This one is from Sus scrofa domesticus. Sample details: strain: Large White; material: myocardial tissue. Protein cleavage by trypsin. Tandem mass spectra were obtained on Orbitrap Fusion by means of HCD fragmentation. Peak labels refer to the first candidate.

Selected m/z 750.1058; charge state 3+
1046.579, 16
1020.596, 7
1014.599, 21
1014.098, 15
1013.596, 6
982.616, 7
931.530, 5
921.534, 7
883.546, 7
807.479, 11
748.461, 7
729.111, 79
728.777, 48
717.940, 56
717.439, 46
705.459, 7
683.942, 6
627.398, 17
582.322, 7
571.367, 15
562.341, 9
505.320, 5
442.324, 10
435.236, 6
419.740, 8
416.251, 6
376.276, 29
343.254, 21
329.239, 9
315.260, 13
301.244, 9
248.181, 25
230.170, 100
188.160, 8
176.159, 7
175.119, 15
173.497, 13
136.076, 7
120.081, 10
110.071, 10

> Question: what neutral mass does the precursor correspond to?
2247.296 Da = 3 × (m/z − 1.00728).

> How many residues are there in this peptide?
Residue count: 13.

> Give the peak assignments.
y1 = 376.276, y2 = 505.320, b1 = 343.254, b2 = 442.324, b3 = 571.367, b7++ = 627.398, b8++ = 683.942, b9++ = 748.461, y6-CH4SO = 931.530, a1 = 315.260, p-CH4SO+++ = 728.777, whole tag = 230.170, p-CH4SO+++ iso1 = 729.111

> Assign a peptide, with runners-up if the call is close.
(tmt)-IVEPLK(tmt)DIETM(ox)EK(tmt) (99%)

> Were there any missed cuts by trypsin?
1 found, after K6.

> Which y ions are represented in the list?
y1 and y2.